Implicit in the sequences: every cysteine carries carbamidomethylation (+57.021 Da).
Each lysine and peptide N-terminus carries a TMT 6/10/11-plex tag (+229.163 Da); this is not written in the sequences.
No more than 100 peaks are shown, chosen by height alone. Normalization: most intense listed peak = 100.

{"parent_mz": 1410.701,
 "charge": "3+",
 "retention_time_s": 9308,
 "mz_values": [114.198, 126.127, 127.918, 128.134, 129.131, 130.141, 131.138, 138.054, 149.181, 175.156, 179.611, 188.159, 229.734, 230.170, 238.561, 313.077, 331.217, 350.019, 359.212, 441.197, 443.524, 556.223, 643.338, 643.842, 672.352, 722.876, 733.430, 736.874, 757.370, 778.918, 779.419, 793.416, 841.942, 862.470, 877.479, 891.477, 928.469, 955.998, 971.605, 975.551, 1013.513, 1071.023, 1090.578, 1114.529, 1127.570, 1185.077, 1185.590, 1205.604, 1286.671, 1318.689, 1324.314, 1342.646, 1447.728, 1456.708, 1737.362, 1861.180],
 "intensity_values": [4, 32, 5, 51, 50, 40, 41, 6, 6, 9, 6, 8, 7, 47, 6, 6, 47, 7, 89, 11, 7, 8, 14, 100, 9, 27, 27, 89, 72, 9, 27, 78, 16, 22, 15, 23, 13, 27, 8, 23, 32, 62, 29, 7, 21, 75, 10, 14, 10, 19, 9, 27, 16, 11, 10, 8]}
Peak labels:
mz,ion
733.430,y4
862.470,y5 +E
975.551,y6 +L
1090.578,y7 +D
1205.604,y8 +D
1318.689,y9 +L
1447.728,y10 +E
1737.362,y27++
359.212,b1 +E
757.370,b4 +PWD
1286.671,b7 +GKD
643.842,b7++
672.352,b8++ +G
736.874,b9++ +E
793.416,b10++ +L
841.942,b11++ +P
891.477,b12++ +V
955.998,b13++ +E
1013.513,b14++ +D
1071.023,b15++ +D
1127.570,b16++ +I
1185.077,b17++ +D
1342.646,b20++ +LSD
1456.708,b22++ +VE
331.217,a1
441.197,int PVED
556.223,int PVEDD
928.469,int PWDGKD
230.170,tag ion
126.127,reporter
128.134,reporter
129.131,reporter
130.141,reporter
131.138,reporter
Match: EPWDGKDGELPVEDDIDLSDVELDDLEKDEL [secure]
Monoisotopic mass: 4229.0883 Da; Matched intensity: 85%; Backbone bonds with an ion: 21 of 30; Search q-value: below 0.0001; Taxon: Felis catus

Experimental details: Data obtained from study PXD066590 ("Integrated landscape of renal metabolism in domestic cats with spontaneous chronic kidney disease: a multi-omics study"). The origin of the sample is Felis catus. Conditions of this sample: material: kidney cortex. The protein sample was treated with trypsin for digestion. Instrument of acquisition: Orbitrap Fusion Lumos.